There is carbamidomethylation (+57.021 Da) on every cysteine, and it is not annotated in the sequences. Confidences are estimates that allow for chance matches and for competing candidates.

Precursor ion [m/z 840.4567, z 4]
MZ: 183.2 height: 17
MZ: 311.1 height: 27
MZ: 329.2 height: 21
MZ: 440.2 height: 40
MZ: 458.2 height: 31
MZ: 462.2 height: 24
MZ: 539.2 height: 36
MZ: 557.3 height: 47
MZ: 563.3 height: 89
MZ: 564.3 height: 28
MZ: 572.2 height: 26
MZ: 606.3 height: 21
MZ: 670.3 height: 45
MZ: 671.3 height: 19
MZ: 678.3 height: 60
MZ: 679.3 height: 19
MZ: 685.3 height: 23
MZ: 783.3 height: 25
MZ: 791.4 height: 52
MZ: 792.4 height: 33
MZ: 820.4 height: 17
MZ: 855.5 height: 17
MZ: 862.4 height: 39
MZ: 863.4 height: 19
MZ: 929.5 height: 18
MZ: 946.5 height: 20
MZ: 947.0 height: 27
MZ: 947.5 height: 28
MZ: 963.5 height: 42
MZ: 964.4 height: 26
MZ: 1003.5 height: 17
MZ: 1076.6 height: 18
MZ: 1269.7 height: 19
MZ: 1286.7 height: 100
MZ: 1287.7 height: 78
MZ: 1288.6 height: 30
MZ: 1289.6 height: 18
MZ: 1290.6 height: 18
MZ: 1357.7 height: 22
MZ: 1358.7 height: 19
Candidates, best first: {"EAQEVILPSTTGQLGILGGHAPLLTALDTGVMR": "firm, 99%"}
Modifications: none; Formula: C147H248N40O47S; Calculated mass: 3357.7966 Da; Matched intensity: 79%; Backbone bonds with an ion: 16 of 32; Protein: ATP synthase epsilon chain (atpC, Q10Z37); Residues: 18-50; Organism: Trichodesmium erythraeum; Residues whose order the peaks leave open: E1-Q3, P8-Q13, G15-H20, P22-L23, G30-R33
Peak labels:
y4: 462.2
y5: 563.3
y6: 678.3
y7: 791.4
y8: 862.4
y9: 963.5
y10: 1076.6
y12: 1286.7
y13: 1357.7
y19^2+: 947.0
y20^2+: 1003.5
b3: 329.2
b4: 458.2
b5: 557.3
b6: 670.3
b7: 783.3
y12-NH3: 1269.7
b3-H2O: 311.1
b4-H2O: 440.2
b5-H2O or y10^2+: 539.2
y5 isotope: 564.3
b6 isotope: 671.3
y6 isotope: 679.3
y7 isotope: 792.4
y9 isotope: 964.4
y12 isotope: 1287.7
y13 isotope: 1358.7

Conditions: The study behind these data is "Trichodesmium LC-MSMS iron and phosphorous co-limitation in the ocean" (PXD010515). Biological source: Trichodesmium erythraeum IMS101. Sample conditions: strain: IMS101. The proteins were cleaved with trypsin. The instrument used was Orbitrap Fusion. Fragments were measured at unit resolution, so match them within 0.5 m/z.